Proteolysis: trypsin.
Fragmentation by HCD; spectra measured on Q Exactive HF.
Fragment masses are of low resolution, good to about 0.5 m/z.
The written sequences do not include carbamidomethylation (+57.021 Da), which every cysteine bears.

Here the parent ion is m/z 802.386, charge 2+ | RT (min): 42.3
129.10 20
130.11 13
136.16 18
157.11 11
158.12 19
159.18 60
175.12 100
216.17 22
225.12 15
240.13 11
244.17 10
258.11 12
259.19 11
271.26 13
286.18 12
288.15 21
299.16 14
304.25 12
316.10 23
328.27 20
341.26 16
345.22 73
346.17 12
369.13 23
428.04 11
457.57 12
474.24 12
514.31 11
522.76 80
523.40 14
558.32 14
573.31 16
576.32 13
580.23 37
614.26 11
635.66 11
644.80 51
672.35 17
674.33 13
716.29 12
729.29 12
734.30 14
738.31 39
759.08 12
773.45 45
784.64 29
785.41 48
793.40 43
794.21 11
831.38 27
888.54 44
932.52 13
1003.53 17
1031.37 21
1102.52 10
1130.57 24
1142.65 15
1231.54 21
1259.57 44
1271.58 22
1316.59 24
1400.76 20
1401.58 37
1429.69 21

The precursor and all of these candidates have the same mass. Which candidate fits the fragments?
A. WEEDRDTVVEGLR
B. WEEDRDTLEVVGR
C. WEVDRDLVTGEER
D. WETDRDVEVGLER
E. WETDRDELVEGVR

A

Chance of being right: 0.99
Peak identities:
m/z 157.11: y1-H2O
m/z 158.12: y1-NH3
m/z 175.12: y1
m/z 271.26: y2-NH3
m/z 288.15: a2 or y2
m/z 316.10: b2
m/z 345.22: y3
m/z 474.24: y4
m/z 522.76: y9^2
m/z 573.31: y5
m/z 580.23: y10^2
m/z 644.80: y11^2
m/z 672.35: y6
m/z 716.29: b5
m/z 773.45: y7
m/z 793.40: p-H2O^2
m/z 831.38: b6
m/z 888.54: y8
m/z 932.52: b7
m/z 1031.37: b8
m/z 1102.52: a9
m/z 1130.57: b9
m/z 1231.54: a10
m/z 1259.57: b10
m/z 1271.58: y11-NH3
m/z 1316.59: b11
m/z 1429.69: b12